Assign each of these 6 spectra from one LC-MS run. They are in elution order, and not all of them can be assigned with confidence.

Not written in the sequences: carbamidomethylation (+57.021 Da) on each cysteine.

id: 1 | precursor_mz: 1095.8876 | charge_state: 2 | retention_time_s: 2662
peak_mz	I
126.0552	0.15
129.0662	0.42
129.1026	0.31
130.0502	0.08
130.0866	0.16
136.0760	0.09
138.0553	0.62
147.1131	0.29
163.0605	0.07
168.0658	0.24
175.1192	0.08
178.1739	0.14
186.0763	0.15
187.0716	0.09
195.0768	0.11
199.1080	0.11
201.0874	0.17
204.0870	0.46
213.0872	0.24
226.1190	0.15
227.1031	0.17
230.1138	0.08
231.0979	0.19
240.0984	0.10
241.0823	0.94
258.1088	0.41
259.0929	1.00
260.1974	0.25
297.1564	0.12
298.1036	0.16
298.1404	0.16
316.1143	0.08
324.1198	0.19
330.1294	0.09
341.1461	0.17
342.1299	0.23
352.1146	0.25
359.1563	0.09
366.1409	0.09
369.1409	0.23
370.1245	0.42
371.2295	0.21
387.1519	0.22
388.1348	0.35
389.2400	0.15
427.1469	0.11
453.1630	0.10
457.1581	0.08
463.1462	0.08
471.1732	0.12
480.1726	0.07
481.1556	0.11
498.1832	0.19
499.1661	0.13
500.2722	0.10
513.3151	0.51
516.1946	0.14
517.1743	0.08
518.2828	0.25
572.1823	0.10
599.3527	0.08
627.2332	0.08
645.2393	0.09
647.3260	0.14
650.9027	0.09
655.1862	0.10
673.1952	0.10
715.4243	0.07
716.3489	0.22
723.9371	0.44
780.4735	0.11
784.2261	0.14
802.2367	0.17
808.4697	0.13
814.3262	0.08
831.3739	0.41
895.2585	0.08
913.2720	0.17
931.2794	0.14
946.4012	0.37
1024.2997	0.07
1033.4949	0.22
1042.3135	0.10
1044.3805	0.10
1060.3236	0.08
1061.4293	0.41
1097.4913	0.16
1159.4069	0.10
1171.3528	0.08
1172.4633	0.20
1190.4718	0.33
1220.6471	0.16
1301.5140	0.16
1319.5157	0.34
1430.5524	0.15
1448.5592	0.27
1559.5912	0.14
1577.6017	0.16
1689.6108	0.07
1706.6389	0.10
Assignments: b2 = 129.07, y1-H2O = 129.10, y1-NH3 = 130.09, y1 = 147.11, a3 = 230.11, b3-H2O = 240.10, b3 = 258.11, y2 = 260.20, int AEE = 330.13, a4 = 359.16, b4-H2O = 369.14, int EEE-H2O = 370.12, y3-H2O = 371.23, b4 = 387.15, int EEE = 388.13, y3 = 389.24, b5-H2O = 498.18, y4-H2O = 500.27, b5 = 516.19, y4 = 518.28, b6-H2O = 627.23, b6 = 645.24, y5 = 647.33, y6-H3PO4 = 716.35, y6 = 814.33, y7-H3PO4 = 831.37, y8-H3PO4 = 946.40, y8 = 1044.38, y9-H3PO4 = 1061.43, y9 = 1159.41, y10-H3PO4 = 1190.47, y11-H3PO4 = 1319.52, y12-H3PO4 = 1448.56, y13-H3PO4 = 1577.60, y14-H3PO4 = 1706.64
Candidates, best first:
  GAEEEEEEEDDDS[+79.9663]EEEIK (confidence 99%)
PTMs: phosphorylation on S13 | Molecular formula: C82H124N19O49P

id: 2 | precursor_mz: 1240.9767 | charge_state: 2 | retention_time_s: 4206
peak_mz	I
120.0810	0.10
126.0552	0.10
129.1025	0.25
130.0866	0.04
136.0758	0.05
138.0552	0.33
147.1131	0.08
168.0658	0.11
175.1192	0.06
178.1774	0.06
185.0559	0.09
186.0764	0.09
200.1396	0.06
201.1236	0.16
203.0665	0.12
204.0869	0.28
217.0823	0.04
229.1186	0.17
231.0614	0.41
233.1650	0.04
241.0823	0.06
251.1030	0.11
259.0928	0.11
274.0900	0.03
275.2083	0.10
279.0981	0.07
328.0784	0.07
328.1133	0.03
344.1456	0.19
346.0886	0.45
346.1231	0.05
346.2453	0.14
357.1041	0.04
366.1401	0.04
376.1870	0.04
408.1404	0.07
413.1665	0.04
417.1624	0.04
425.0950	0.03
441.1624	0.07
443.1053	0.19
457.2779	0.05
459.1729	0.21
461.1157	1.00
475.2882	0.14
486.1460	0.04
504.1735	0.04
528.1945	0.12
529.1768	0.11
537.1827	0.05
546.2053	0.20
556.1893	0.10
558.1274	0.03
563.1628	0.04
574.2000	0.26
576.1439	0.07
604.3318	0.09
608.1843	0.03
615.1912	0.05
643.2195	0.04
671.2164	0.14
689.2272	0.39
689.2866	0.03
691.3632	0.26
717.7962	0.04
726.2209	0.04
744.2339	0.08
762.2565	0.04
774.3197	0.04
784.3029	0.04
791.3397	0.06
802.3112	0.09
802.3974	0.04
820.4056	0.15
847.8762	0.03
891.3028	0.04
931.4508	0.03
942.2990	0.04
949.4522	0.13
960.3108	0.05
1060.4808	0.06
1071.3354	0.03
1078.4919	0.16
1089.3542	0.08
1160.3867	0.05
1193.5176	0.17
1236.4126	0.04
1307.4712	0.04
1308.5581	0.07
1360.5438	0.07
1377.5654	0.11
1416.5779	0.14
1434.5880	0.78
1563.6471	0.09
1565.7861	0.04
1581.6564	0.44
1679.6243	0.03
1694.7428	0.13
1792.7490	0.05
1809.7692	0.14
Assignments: imm F = 120.08, y1-H2O = 129.10, y1-NH3 = 130.09, y1 = 147.11, int AK = 200.14, int DI-CO = 201.12, a2 = 203.07, int ES = 217.08, int DI = 229.12, b2 = 231.06, int EE-H2O = 241.08, int EE = 259.09, y2 = 275.21, b3-H2O = 328.08, int EES-H2O = 328.11, int DDI = 344.15, b3 = 346.09, int EES = 346.12, y3 = 346.25, int DLF = 376.19, int SEEA = 417.16, b4-H2O = 443.11, y4-H2O = 457.28, int DDDI = 459.17, b4 = 461.12, y4 = 475.29, a5 = 546.21, b5-H2O = 556.19, b5 = 574.20, y5 = 604.33, b6-H2O = 671.22, b6 = 689.23, y12-H3PO4++ = 689.29, y6 = 691.36, y13-H3PO4++ = 717.80, a7 = 774.32, b7-H2O = 784.30, y14-H3PO4++ = 791.34, b7 = 802.31, y7-H2O = 802.40, y7 = 820.41, y15-H3PO4++ = 847.88, y8 = 949.45, y9-H2O = 1060.48, y9 = 1078.49, y10 = 1193.52, y12-H3PO4 = 1377.57, y13-H3PO4 = 1434.59, y14-H3PO4 = 1581.66, y14 = 1679.62, y15-H3PO4 = 1694.74, y16-H3PO4 = 1809.77
Candidates, best first:
  DDDDIDLFGS[+79.9663]DDEEESEEAKK (confidence 99%)
PTMs: phosphorylation on S10 | Molecular formula: C97H146N23O51P

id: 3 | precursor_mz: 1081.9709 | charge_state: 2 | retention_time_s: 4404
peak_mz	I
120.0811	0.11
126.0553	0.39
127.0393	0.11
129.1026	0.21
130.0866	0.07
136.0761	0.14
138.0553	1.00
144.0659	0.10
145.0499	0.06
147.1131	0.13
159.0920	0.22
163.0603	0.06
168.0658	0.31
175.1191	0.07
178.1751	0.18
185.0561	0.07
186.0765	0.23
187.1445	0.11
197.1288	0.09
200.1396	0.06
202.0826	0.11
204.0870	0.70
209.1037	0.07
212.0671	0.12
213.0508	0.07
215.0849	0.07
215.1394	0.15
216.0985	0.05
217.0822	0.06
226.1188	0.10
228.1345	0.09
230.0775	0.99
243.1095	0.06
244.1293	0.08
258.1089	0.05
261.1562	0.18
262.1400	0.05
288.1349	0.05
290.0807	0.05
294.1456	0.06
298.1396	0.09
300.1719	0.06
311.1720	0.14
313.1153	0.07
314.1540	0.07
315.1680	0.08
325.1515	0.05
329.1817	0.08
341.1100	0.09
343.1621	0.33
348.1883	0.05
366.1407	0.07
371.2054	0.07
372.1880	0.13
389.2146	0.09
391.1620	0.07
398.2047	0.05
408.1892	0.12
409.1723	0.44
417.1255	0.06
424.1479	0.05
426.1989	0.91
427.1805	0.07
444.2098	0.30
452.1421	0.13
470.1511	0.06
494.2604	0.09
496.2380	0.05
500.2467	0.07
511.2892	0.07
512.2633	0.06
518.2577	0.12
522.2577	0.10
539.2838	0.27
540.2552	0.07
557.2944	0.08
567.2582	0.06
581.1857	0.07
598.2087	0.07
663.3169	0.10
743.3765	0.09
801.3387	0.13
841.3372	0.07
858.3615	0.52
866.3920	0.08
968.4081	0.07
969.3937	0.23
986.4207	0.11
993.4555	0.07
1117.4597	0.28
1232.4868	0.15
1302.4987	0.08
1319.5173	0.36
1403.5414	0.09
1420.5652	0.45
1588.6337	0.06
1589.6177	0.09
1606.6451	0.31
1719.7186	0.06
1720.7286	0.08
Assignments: y1-H2O = 129.10, y1-NH3 = 130.09, y1 = 147.11, imm W = 159.09, int LT-CO = 187.14, int LT-H2O = 197.13, int NL-CO = 200.14, a2 = 202.08, b2-H2O = 212.07, b2-NH3 = 213.05, int LT = 215.14, int NL = 228.13, b2 = 230.08, int QN = 243.11, y2-NH3 = 244.13, int EQ = 258.11, y2 = 261.16, int WT = 288.13, int LW = 300.17, int NLT-H2O = 311.17, a3 = 315.17, b3-H2O = 325.15, int NLT = 329.18, int GD[-18.0106]GE = 341.11, b3 = 343.16, y3-H2O = 371.21, y3-NH3 = 372.19, y3 = 389.21, b4-H2O = 426.20, b4-NH3 = 427.18, b4 = 444.21, y4-H2O = 500.25, y4 = 518.26, b5-H2O = 539.28, b5 = 557.29, b6 = 743.38, y7 = 801.34, y8-NH3 = 841.34, y8 = 858.36, y9-H2O = 968.41, y9-NH3 = 969.39, y9 = 986.42, y10 = 1117.46, y11 = 1232.49, y12-NH3 = 1302.50, y12 = 1319.52, y13-NH3 = 1403.54, y13 = 1420.57, y14-H2O = 1588.63, y14-NH3 = 1589.62, y14 = 1606.65, y15 = 1719.72, y15 isotope = 1720.73
Candidates, best first:
  DNLTLWTSDMQGD[-18.0106]GEEQNK (confidence 75%)
  DNLTLWTSDMQGDGE[-18.0106]EQNK (confidence 10%)
Localization is not certain.

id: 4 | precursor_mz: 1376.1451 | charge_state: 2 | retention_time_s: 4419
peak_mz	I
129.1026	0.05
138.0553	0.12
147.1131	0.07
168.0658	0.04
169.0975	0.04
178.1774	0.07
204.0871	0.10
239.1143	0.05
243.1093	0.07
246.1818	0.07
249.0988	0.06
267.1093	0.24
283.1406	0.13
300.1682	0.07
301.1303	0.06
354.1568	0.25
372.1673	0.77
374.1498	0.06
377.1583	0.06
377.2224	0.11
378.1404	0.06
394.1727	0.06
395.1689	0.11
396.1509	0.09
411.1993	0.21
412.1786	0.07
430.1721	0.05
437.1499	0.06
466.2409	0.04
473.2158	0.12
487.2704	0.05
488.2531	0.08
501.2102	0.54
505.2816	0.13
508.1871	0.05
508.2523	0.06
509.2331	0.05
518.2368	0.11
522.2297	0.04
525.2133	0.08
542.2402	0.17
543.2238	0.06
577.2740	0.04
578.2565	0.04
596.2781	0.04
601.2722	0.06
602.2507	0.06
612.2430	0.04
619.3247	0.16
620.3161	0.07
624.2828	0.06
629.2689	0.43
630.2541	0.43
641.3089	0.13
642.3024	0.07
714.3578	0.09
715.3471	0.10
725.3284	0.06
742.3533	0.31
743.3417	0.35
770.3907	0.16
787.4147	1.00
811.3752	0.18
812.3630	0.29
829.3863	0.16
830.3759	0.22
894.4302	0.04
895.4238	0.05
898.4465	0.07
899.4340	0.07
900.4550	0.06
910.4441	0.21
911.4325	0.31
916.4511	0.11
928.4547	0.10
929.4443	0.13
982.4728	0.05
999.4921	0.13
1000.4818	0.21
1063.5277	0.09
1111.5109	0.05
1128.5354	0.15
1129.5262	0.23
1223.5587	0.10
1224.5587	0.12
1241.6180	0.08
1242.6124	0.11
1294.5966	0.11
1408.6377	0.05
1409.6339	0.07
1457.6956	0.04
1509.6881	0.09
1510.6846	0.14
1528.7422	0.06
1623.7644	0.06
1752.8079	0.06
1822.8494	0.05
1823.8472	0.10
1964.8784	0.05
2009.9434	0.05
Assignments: y1-H2O = 129.10, y1 = 147.11, int PA = 169.10, int HE-CO = 239.11, int NQ = 243.11, y2 = 246.18, int HE-H2O = 249.10, int HE = 267.11, int PAN = 283.14, int YH = 301.13, b3-H2O = 354.16, b3 = 372.17, int NQM = 374.15, int HEQ-H2O = 377.16, y3 = 377.22, int HEQ = 395.17, int PANQ = 411.20, int YHE = 430.17, int CFE = 437.15, a4 = 473.22, y4-H2O = 487.27, y4-NH3 = 488.25, b4 = 501.21, y4 = 505.28, int ACFE = 508.19, int HEQL = 508.25, int PANQM = 542.24, a5 = 601.27, b5-NH3 = 612.24, y5 = 619.32, b5 = 629.27, int PANQMV = 641.31, a6 = 714.36, b6-NH3 = 725.33, b6 = 742.35, y7-NH3 = 770.39, y7 = 787.41, b7-H2O = 811.38, b7 = 829.39, y8-H2O = 898.45, y8-NH3 = 899.43, a8 = 900.46, b8-H2O = 910.44, b8-NH3 = 911.43, y8 = 916.45, b8 = 928.45, b9-NH3 = 982.47, b9 = 999.49, y9 = 1063.53, b10-NH3 = 1111.51, b10 = 1128.54, y10 = 1223.56, y10 isotope = 1224.56, b11 = 1241.62, b11 isotope = 1242.61, y11 = 1294.60, y12 = 1409.63, b13 = 1457.70, b14 = 1528.74, y14 = 1623.76, y15 = 1752.81, y16 = 1823.85, b17 = 1964.88, y18 = 2009.94
Candidates, best first:
  AYHEQLSVAEITN[+0.9840]ACFEPANQMVK (confidence 95%)
PTMs: deamidation on N13 | Molecular formula: C119H183N31O40S2

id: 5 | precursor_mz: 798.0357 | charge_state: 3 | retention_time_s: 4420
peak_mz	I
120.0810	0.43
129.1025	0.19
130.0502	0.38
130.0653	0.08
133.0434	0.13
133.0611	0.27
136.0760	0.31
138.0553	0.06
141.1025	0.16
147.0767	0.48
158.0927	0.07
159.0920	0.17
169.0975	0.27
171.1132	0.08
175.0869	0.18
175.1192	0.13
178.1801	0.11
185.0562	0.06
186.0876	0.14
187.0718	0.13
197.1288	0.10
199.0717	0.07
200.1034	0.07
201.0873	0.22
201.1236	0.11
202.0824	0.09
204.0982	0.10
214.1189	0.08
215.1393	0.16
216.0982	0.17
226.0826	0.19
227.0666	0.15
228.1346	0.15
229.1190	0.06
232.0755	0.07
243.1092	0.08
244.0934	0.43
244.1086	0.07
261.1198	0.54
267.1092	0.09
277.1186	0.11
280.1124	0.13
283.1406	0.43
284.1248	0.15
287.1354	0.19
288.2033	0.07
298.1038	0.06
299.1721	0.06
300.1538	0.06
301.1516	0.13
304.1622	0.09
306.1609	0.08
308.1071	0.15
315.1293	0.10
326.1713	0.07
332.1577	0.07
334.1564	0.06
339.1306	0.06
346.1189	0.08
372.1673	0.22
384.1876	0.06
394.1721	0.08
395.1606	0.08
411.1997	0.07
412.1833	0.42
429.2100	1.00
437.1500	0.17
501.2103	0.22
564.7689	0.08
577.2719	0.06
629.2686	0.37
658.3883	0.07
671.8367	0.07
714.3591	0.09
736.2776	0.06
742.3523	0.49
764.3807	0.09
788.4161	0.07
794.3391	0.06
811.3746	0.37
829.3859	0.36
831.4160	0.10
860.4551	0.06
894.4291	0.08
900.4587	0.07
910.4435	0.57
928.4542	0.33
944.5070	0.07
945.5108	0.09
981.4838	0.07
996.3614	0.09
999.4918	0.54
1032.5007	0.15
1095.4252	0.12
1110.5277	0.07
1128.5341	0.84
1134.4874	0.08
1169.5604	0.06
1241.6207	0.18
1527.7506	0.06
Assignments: imm F = 120.08, y1-NH3 = 130.05, imm C(cam) = 133.04, imm Y = 136.08, int PA-CO = 141.10, y1 = 147.08, int NA-CO = 158.09, int PA = 169.10, int VA = 171.11, int NA = 186.09, int IT-H2O = 197.13, int AE = 201.09, int LS = 201.12, int IT = 215.14, int TN = 216.10, int AC = 232.08, y2-H2O = 243.11, y2-NH3 = 244.09, y2 = 261.12, int HE = 267.11, int FE = 277.12, int CF-CO = 280.11, int PAN = 283.14, int TNA = 287.14, int VAE = 300.15, int CF = 308.11, y3-NH3 = 315.13, y3 = 332.16, int NAC = 346.12, b3 = 372.17, y4-H2O = 411.20, y4-NH3 = 412.18, y4 = 429.21, int CFE = 437.15, b4 = 501.21, b10++ = 564.77, b5 = 629.27, b12++ = 671.84, a6 = 714.36, b6 = 742.35, b14++ = 764.38, b7-H2O = 811.37, b7 = 829.39, a8 = 900.46, b8-H2O = 910.44, b8 = 928.45, b9-H2O = 981.48, b9 = 999.49, b10-H2O = 1110.53, b10 = 1128.53, b11 = 1241.62, b14 = 1527.75
Candidates, best first:
  AYHEQLSVAEITNACFEPANQ (confidence 99%)
PTMs: only the fixed ones | Molecular formula: C103H154N28O36S

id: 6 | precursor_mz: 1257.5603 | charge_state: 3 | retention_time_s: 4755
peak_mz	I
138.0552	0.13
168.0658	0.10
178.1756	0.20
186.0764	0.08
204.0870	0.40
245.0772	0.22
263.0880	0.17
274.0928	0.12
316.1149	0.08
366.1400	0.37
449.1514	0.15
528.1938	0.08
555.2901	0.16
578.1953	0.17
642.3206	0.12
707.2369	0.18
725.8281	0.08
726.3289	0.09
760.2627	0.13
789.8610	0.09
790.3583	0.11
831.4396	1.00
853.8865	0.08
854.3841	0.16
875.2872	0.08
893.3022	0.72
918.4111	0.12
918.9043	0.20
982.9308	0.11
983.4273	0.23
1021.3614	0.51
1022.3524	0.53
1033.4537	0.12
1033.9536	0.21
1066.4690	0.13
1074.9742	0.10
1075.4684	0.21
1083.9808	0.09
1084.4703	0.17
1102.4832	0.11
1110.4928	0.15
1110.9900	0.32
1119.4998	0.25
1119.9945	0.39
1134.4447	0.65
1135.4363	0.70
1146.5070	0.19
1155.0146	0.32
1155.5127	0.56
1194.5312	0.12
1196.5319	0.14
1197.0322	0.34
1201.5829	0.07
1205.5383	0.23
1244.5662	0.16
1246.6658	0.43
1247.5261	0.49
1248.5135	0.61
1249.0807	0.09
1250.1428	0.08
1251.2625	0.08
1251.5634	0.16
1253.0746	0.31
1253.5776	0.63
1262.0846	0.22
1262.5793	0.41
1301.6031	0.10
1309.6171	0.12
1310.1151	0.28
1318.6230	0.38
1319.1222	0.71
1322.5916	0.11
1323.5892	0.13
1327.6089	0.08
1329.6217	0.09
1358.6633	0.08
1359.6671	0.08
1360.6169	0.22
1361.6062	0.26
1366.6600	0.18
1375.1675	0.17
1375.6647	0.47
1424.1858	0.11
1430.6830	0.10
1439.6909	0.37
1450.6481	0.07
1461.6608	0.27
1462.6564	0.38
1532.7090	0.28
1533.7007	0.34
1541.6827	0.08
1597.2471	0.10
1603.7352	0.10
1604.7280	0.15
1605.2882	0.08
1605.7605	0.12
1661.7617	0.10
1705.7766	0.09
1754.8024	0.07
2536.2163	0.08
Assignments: y2-H2O = 245.08, y2 = 263.09, int Q[+0.9840]GE = 316.11, y4 = 449.15, y5 = 578.20, y6 = 707.24, b12++ = 725.83, b12++ isotope = 726.33, b13++ = 789.86, b13++ isotope = 790.36, b14++ = 853.89, y8-H2O = 875.29, y8 = 893.30, b15++ = 918.41, b16++ = 982.93, b16++ isotope = 983.43, y9 = 1022.35, b17++ = 1033.45, b17++ isotope = 1033.95, b9 = 1066.47, b18-H2O++ = 1074.97, b18-NH3++ = 1075.47, b18++ = 1083.98, b19-H2O++ = 1110.49, b19-NH3++ = 1110.99, b19++ = 1119.50, b19++ isotope = 1119.99, y10 = 1135.44, b20-NH3++ = 1146.51, b20++ = 1155.01, b20++ isotope = 1155.51, b10 = 1194.53, b21-H2O++ = 1196.53, b21-NH3++ = 1197.03, b21++ = 1205.54, y11 = 1248.51, parent-H2O+++ = 1251.56, b22-H2O++ = 1253.07, b22-NH3++ = 1253.58, b22++ = 1262.08, b22++ isotope = 1262.58, b23-H2O++ = 1309.62, b23-NH3++ = 1310.12, b23++ = 1318.62, b23++ isotope = 1319.12, b11 = 1322.59, b11 isotope = 1323.59, y12 = 1361.61, b24-NH3++ = 1366.66, b24++ = 1375.17, b24++ isotope = 1375.66, b25-H2O++ = 1430.68, b25++ = 1439.69, b12 = 1450.65, y13 = 1462.66, b27++ = 1532.71, y14 = 1533.70, b28++ = 1597.25, y15 = 1604.73, b29++ = 1661.76, y16 = 1705.78, b31++ = 1754.80
Candidates, best first:
  AACEQLHQQQQQQQEETTAATLLLQ[+0.9840]GEEEGEED (confidence 40%)
  AACEQLHQQQQQQQ[+0.9840]EETTAATLLLQGEEEGEED (confidence 25%)
  AACEQLHQQQQQQQEETTAATLLLQGEEEGEED as its M+1 isotope (confidence 15%)
  AACEQLHQQQQQQ[+0.9840]QEETTAATLLLQGEEEGEED (confidence 10%)

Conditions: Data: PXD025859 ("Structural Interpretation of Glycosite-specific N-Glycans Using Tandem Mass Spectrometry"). Digestion: trypsin. The fragmentation method was HCD, and the measurements were made on Orbitrap Fusion Lumos.